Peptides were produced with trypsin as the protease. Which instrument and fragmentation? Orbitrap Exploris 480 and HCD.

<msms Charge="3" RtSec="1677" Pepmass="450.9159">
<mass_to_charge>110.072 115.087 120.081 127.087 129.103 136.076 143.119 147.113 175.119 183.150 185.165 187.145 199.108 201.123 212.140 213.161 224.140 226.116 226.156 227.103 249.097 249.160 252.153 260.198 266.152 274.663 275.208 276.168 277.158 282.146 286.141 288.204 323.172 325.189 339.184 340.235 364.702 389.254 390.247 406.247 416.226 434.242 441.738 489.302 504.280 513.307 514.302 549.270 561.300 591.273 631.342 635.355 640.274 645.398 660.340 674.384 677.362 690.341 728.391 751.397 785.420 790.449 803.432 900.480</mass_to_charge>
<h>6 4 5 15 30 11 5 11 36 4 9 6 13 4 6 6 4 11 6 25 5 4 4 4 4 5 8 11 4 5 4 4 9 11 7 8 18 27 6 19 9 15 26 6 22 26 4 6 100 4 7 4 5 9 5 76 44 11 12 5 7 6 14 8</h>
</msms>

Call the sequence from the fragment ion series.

The 3+ precursor ion, m/z 450.9159, has neutral mass 1349.726 Da.

For the y series, read from the C-terminus and start from water plus a proton (19.018):
y1 175.119: +156.101 = R
y2 276.168: +101.049 = T
y3 389.254: +113.086 = L/I
y4 504.280: +115.026 = D
y5 561.300: +57.020 = G
y6 674.384: +113.084 = L/I
y7 803.432: +129.048 = E
y8 900.480: +97.048 = P
Between the last y ion and the whole peptide (MH+): 450.25 = an unread stretch

Beginning at a proton (1.007), read the b ions from the N-terminus:
b2 226.156: +225.149 = a gap, perhaps K + P
b ion 677.362: +451.206 = an unread stretch
b ion 790.449: +113.087 = L/I

b 226.156 plus y 900.480 differs from the neutral mass plus two protons by 225.10 = a gap, perhaps P + Q

Reading, N- to C-terminus: {225.149}{225.10}PELGDLTR (unresolved stretches are given as masses). Read L as L or I.

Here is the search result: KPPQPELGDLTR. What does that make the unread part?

- KP: calculated 225.148, observed 225.149
- PQ: calculated 225.111, observed 225.10
Total: 1349.730 Da calculated, 1349.726 Da from the precursor.

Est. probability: 0.99
Fragment ions: 175.119 -> y1, 199.108 -> PE-CO internal, 226.156 -> b2, 227.103 -> PE internal, 266.152 -> b5-NH3++, 274.663 -> b5++, 276.168 -> y2, 286.141 -> LGD internal, 323.172 -> PPQ internal, 339.184 -> b6++, 389.254 -> y3, 434.242 -> b4-NH3, 441.738 -> y8-H2O++, 504.280 -> y4, 549.270 -> PPQPE internal, 561.300 -> y5, 660.340 -> b6-NH3, 674.384 -> y6, 677.362 -> b6, 785.420 -> y7-H2O, 790.449 -> b7, 803.432 -> y7, 900.480 -> y8